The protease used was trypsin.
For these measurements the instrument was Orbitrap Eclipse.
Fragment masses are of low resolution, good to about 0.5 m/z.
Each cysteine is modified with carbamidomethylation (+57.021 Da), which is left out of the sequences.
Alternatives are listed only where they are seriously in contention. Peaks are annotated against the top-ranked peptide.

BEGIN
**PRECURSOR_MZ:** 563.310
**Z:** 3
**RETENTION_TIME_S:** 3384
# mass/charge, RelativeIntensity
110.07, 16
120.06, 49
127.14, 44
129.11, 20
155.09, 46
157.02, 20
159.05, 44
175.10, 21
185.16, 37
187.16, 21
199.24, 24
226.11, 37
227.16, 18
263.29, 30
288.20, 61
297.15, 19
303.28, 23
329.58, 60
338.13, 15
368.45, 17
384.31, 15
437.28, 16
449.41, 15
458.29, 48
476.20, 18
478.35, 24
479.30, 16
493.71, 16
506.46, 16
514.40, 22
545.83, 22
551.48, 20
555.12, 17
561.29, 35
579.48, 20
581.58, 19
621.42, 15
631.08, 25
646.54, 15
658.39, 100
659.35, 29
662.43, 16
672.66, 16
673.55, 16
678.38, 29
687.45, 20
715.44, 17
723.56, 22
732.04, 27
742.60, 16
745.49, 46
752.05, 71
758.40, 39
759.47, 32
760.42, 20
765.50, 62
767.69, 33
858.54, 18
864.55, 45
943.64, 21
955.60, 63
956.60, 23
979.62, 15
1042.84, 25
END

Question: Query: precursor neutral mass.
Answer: In daltons, 1686.908, from (m/z − 1.00728) × 3.

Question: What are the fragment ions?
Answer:
mz,ion
110.07,imm H
127.14,a2
155.09,b2
175.10,y1
226.11,b3
288.20,y2
297.15,b4
478.35,y9++
561.29,y5
658.39,y6
659.35,y6 isotope
715.44,b8-H2O
732.04,y14++
745.49,y7
767.69,y15++
858.54,y8
943.64,b10
955.60,y9
956.60,y9 isotope

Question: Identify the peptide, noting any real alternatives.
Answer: GPAAVLHSPLSPTGDLR
Assignment confidence: 99%

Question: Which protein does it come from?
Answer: Pre-rRNA processing protein (TGME49_225125, S8GF05), residues 556 to 572.

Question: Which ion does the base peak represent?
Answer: m/z 658.39 is y6: the last 6 residues (PTGDLR), charge 1+.

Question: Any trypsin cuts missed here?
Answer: No missed cleavages.

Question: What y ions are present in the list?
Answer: y1, y2, y5, y6, y7, y8, y9, y14 and y15.